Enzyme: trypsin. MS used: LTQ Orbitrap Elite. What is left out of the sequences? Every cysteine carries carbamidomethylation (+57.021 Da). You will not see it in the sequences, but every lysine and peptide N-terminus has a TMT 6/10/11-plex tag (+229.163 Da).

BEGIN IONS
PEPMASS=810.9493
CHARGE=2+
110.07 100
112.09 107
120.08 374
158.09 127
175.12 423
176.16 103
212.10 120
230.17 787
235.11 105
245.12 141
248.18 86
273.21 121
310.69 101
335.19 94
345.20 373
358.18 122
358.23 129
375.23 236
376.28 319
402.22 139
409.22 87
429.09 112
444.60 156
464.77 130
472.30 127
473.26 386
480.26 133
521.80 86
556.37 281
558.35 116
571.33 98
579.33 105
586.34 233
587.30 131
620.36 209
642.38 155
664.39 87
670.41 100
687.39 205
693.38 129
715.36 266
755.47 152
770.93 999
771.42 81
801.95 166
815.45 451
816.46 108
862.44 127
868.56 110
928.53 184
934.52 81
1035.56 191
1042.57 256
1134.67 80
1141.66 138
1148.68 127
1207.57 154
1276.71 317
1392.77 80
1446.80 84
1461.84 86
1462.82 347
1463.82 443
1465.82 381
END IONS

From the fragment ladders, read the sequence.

Since the precursor at m/z 810.9493 has charge 2+, its neutral mass is 1619.884 Da.

y series, C-terminal residue first, counted from water plus a proton (19.018):
y1 175.12: +156.10 = R
y3 409.22: +234.10 = tentatively A + Y, or F + S, or H + P, order unknown
y4 480.26: +71.04 = A
y5 579.33: +99.07 = V
y6 693.38: +114.05 = N
y8 934.52: +241.14 = tentatively L/I + Q, order unknown
y9 1035.56: +101.04 = T
y 1276.71: +241.15 = tentatively L/I + Q, order unknown
Delta (MH+ - last y): 344.18 = D with the terminal +229.16

Start at 1.007 (a proton) and follow the b series from the N-terminus:
b1 345.20: +344.19 = D with the terminal +229.16
b2 402.22: +57.02 = G
b3 473.26: +71.04 = A
b4 586.34: +113.08 = L/I
b5 687.39: +101.05 = T
b6 815.45: +128.06 = Q
b7 928.53: +113.08 = L/I
b8 1042.57: +114.04 = N

So far the sequence reads DGALTQLNVA[gap 234.10]R, with masses in place of the unread parts. L is written for L/I.

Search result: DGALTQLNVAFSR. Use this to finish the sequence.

FS accounts for the 234.10 gap (calc. 234.100).
The peptide's calculated mass is 1619.883 Da.

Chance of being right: 99%
Peak labels: 112.09 Imm-R-NH3, 120.08 Imm-F, 158.09 y1-NH3, 175.12 y1, 230.17 cleaved tag, 245.12 y2-NH3, 345.20 b1, 402.22 b2, 409.22 y3, 473.26 b3, 480.26 y4, 558.35 a4, 579.33 y5, 586.34 b4, 687.39 b5, 693.38 y6, 801.95 precursor-H2O^2, 815.45 b6, 928.53 b7, 934.52 y8, 1035.56 y9, 1042.57 b8, 1141.66 b9, 1276.71 y12, 1446.80 b12